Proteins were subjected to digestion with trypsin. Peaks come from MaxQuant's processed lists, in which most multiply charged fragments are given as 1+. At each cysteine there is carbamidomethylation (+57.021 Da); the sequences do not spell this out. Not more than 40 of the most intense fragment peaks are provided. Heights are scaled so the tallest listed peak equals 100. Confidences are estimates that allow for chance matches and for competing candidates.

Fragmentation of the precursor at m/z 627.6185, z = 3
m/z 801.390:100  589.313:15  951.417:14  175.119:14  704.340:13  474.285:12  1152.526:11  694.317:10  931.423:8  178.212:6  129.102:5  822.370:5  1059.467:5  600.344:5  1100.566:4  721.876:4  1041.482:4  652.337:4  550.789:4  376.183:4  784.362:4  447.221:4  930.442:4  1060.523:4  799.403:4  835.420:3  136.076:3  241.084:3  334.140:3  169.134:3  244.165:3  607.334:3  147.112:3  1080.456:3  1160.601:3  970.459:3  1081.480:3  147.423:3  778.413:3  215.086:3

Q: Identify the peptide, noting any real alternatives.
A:
#1 IEHGEQQEEPDDWLR	almost certain

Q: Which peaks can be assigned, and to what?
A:
mz,ion
801.390,y6
589.313,y4
951.417,b8
175.119,y1
704.340,y5
474.285,y3
694.317,b6
822.370,b7
1059.467,y8
1041.482,y8-H2O
784.362,y6-NH3
930.442,y7
1080.456,b9

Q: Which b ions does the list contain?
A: b6, b7, b8 and b9.

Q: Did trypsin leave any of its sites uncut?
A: Zero.